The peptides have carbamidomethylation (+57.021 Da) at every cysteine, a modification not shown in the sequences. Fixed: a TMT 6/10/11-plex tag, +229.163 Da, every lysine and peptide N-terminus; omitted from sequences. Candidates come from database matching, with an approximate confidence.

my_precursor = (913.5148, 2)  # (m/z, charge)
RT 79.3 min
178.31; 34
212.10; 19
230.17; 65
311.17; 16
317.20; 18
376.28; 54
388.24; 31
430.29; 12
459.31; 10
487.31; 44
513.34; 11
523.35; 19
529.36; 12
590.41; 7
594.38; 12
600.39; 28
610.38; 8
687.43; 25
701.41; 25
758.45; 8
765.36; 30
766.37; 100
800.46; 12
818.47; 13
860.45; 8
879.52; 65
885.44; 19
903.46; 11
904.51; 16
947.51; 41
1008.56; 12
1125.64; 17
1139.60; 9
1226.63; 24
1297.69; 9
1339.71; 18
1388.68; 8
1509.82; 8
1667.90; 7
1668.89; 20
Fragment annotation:
230.17,intact tag
879.52,y6
376.28,y1
487.31,b3
947.51,b7
388.24,b2
600.39,b4
687.43,b5
1226.63,y9
523.35,y2
1339.71,y10
317.20,b1
904.51,parent-H2O++
818.47,b6
1008.56,y7
594.38,y3
800.46,b6-H2O
459.31,a3
1139.60,y8
1509.82,y12
ID: SAVLSMEPSTAFK (confidence 0.99)
PTMs: only the fixed ones
Theoretical neutral mass: 1825.0061 Da
Matched intensity: 58%
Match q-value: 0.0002
Residues whose order the peaks leave open: P8-T10

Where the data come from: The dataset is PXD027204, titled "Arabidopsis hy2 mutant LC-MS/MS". Material from Arabidopsis thaliana was analysed. Sample details: strain: Col-4; material: seedlings; genotype: wild type; medium: half-strength Murashige and Skoog, 1% sucrose, agar; fraction: 5. Digestion enzyme: trypsin. Spectra from Orbitrap Fusion Lumos, fragmentation method HCD.